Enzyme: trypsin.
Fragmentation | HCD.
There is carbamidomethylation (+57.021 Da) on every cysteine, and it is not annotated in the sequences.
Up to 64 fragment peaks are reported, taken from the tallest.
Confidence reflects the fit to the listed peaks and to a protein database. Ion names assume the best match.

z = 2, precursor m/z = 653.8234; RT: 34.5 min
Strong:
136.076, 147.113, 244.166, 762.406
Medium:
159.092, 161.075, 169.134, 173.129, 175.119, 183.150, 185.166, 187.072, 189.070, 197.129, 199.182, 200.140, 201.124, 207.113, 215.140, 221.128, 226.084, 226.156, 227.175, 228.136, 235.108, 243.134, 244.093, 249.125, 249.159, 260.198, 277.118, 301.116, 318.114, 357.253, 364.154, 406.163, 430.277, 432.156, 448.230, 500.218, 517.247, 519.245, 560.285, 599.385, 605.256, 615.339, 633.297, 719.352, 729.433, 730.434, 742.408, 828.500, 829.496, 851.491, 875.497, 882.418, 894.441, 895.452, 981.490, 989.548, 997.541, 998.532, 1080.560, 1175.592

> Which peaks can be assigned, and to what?
y(1) (147.11); a(2) (161.08); b(2) (189.07); y(2)-18 (226.16); y(2) (244.17); int GEN (301.12); b(3) (318.11); y(3) (357.25); int FEE (406.16); b(4) (432.16); int IFEE (519.25); y(5) (615.34); y(6) (762.41); y(7) (875.50); y(8) (989.55); y(10) (1175.59)

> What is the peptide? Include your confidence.
MGENIFEEIPK
Match confidence: firm, 99%